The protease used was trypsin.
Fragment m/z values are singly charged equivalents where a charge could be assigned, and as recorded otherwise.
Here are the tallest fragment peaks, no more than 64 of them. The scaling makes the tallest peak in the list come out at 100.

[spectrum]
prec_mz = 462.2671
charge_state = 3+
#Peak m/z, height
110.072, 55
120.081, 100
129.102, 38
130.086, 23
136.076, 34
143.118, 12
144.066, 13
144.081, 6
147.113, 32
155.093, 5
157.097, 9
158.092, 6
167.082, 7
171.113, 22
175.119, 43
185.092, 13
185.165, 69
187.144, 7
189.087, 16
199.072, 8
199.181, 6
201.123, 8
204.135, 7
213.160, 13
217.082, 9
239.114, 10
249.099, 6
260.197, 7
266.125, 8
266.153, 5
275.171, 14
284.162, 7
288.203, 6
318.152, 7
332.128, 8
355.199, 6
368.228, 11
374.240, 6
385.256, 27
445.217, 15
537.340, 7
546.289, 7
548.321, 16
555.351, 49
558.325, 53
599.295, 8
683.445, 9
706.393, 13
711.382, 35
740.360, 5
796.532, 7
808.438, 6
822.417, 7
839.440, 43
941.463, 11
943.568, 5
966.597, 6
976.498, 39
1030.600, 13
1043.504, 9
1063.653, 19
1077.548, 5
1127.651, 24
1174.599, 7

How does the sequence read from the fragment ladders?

The uncharged mass of the precursor at m/z 462.2671 (3+) is 1383.779 Da.

We read the y series from the C-terminus, starting from water plus a proton (19.018):
y1 147.113: +128.095 = K
y2 260.197: +113.084 = L/I
y(n) 555.351: +295.154 = a gap (residues unknown)
y(n) 683.445: +128.094 = K
y(n) 796.532: +113.087 = L/I
y(n) 943.568: +147.036 = M(+15.99)
y(n) 1030.600: +87.032 = S
y(n) 1127.651: +97.051 = P
Beyond the last y ion, up to the whole peptide (MH+): 257.14 = a gap (could be A + W, or E + K, or R + T, in either order)

b-ion series, N-terminus onward, starting at 1.007 (a proton):
b2 171.113: +170.106 = a gap (could be A + V, or G + L/I, in either order)
b4 355.199: +184.086 = a gap (could be P + S, in either order)

b 171.113 plus y 1127.651 differs from the neutral mass plus two protons by 87.03 = S

Combined: [170.106]SPSM(ox)LK[295.154]LK. These steps give only the mass of each gap. Any L could be I.

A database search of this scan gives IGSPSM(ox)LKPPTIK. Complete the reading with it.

IG weighs 170.106, for the gap of 170.106.
PPT weighs 295.153, for the gap of 295.154.
Total: 1383.780 Da calculated, 1383.779 Da from the precursor.

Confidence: 99%
Peak labels:
ion	m/z
y1-H2O	129.102
y1-NH3	130.086
a2	143.118
y1	147.113
b2	171.113
y2	260.197
b4	355.199
y5-H2O	537.340
y5	555.351
y6	683.445
y7	796.532
y8	943.568
y9-CH4SO	966.597
y9	1030.600
y10-CH4SO	1063.653
y10	1127.651